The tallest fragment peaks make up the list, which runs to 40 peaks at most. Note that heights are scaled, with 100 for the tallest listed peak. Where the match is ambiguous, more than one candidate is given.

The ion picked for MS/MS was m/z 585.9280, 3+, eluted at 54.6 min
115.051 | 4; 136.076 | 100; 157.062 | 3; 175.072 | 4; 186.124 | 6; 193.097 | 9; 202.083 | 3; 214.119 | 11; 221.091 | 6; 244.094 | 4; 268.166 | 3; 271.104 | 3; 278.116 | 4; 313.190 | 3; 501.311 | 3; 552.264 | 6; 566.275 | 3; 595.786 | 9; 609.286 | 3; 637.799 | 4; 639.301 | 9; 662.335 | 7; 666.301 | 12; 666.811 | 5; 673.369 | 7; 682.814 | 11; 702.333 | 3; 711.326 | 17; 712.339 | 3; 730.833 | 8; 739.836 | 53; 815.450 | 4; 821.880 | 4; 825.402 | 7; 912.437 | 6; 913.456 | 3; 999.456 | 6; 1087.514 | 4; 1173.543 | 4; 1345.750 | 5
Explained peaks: 115.05 is b2, 136.08 is immonium Y, 157.06 is int. SS-H2O, 175.07 is int. SS, 193.10 is int. GY-CO, 202.08 is int. GGS, 221.09 is int. GY, 278.12 is b3, 552.26 is y10++, 595.79 is y11++, 639.30 is y12++, 662.34 is y6-NH3, 682.81 is y13++, 711.33 is y14++, 730.83 is y15-H2O++, 739.84 is y15++, 825.40 is y7-NH3, 912.44 is y8-NH3, 999.46 is y9-NH3, 1173.54 is y11-NH3
Proposed peptide: GGYGGSSSSSSYGSGRRF
Match confidence: strong
PTMs: none; Formula: C72H106N24O28; Calculated mass: 1754.7608 Da; Precursor error: +0.8 ppm; Cleavages seen: 7 of 17; Observed mass: 1754.762 Da; Residues the ladder does not order: S9-F18

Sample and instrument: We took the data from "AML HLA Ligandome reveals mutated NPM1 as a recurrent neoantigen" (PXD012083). The sample was taken from Homo sapiens. Sample details: material: peripheral blood mononuclear cells; clinical group: acute myeloid leukemia; extract: HLA-bound peptides (immunoprecipitation). Protease digestion: not performed. Peptides were fragmented with HCD.